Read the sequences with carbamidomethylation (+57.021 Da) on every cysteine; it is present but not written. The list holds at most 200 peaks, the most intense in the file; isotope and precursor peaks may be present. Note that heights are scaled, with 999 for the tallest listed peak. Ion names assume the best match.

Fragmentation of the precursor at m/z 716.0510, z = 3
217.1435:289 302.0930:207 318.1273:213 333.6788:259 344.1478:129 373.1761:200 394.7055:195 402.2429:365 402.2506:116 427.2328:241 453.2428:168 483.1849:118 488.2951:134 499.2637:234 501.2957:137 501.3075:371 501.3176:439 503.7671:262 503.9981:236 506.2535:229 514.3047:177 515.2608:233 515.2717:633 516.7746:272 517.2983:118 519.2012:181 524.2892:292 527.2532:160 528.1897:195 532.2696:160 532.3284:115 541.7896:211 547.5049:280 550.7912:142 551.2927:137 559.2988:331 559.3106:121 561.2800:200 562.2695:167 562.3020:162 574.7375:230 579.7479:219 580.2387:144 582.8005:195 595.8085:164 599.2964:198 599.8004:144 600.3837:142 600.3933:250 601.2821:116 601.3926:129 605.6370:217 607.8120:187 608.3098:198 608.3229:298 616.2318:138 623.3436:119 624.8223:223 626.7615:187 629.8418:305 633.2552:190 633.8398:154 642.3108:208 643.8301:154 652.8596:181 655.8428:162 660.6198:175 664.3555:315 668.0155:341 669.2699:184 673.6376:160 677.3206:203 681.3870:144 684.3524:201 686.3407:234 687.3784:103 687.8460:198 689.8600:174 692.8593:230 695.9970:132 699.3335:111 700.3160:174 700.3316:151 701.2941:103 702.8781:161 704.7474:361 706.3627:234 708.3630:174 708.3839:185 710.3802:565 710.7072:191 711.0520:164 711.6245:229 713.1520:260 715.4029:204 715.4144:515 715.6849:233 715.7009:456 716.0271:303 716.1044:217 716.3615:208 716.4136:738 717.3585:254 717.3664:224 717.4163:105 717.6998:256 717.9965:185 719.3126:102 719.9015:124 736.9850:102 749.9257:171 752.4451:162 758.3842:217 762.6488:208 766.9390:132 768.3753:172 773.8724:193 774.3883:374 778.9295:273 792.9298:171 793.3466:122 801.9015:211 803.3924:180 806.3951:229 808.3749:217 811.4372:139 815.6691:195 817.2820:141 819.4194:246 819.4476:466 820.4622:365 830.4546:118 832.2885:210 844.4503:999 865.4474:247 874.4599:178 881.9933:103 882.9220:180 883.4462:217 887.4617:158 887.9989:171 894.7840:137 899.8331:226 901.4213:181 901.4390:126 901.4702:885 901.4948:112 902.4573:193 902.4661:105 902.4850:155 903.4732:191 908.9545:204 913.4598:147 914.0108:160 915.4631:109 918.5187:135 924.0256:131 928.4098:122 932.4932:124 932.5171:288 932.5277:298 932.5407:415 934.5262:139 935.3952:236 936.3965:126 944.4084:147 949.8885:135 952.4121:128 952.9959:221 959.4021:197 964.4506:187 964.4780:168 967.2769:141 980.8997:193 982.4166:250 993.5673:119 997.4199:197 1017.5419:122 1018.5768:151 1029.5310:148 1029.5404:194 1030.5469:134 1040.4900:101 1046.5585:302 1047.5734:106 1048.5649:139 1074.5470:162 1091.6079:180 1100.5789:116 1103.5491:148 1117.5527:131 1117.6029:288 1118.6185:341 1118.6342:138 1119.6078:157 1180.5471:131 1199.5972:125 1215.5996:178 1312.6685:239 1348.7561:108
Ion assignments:
402.2429  y_4
501.3176  y_5
600.3933  y_6
844.4503  y_8
901.4702  y_9
1029.5404  y_10
515.2717  y_10++
1100.5789  y_11
550.7912  y_11++
607.8120  y_12++
664.3555  y_13++
887.4617  y_17++
952.9959  y_18++
559.2988  b_5
706.3627  b_6
819.4476  b_7
932.5277  b_8
1046.5585  b_9
1117.6029  b_10
559.3106  b_10++
623.3436  b_11++
773.8724  b_14++
883.4462  y_9-H2O
541.7896  y_11-H2O++
599.2964  y_12-NH3++
655.8428  y_13-NH3++
1018.5768  a_9
710.3802  precursor-NH3+++
344.1478  int(EDV)
427.2328  int(INAQ)
551.2927  y_11++ M+1
599.8004  y_12-NH3++ M+1
601.3926  y_6 M+1
608.3098  y_12++ M+1
902.4661  y_9 M+1
1030.5469  y_10 M+1
Best match: KIMGEFLINAQGEDVVAGVR [99%]
Molecular formula: C94H156N26O29S
Monoisotopic mass: 2145.1252 Da
Bond coverage: 13 of 19
Protein match: pyruvate, phosphate dikinase (NEF87_001511, A0ABY6HRP1)
Position in protein: 271-290
Measured neutral mass: 2145.131 Da

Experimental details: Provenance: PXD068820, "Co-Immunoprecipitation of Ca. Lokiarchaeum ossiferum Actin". The sample is from Candidatus Lokiarchaeum ossiferum. Experimental condition: material: formaldehyde-crosslinked cell lysate; treatment: anti-Lokiactin antibody pull-down; extract: immunoprecipitation, on-bead digest. The digesting enzyme was trypsin. MS used: timsTOF HT.